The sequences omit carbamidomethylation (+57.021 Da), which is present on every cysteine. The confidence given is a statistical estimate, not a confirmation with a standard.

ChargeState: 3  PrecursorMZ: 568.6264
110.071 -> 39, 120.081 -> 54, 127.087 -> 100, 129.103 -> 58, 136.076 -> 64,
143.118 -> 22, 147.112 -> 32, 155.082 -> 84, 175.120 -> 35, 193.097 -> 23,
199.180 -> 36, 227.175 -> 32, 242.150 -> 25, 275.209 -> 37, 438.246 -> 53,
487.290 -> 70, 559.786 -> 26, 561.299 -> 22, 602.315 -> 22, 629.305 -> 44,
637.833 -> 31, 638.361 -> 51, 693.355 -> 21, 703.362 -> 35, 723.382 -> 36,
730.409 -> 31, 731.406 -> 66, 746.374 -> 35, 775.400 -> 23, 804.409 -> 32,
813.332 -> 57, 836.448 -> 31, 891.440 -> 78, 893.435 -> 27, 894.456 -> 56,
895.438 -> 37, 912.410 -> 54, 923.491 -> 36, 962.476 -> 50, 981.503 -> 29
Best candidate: GPFQAQLASTTDPDKK
Est. probability: 0.99
Molecular formula: C74H118N20O26
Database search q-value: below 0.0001
Matched peaks:
147.112,y1
275.209,y2
487.290,y4
602.315,y5
703.362,y6
804.409,y7
891.440,y8
962.476,y9
637.833,y12++
775.400,y14++
155.082,b2
629.305,b6
129.103,y1-H2O
693.355,y13-NH3++
127.087,a2
242.150,internal QL
120.081,immonium F

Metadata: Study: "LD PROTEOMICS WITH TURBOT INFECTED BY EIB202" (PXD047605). The sample derives from Scophthalmus maximus. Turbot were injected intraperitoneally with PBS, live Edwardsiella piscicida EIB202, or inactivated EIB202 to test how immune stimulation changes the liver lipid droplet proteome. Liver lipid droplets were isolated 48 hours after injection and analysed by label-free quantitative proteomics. Conditions of this sample: material: liver lipid droplets; time: 48 hours post-injection; treatment: PBS injection (control). Enzyme used for proteolysis: trypsin. Instrument = Q Exactive HF; fragmentation = HCD.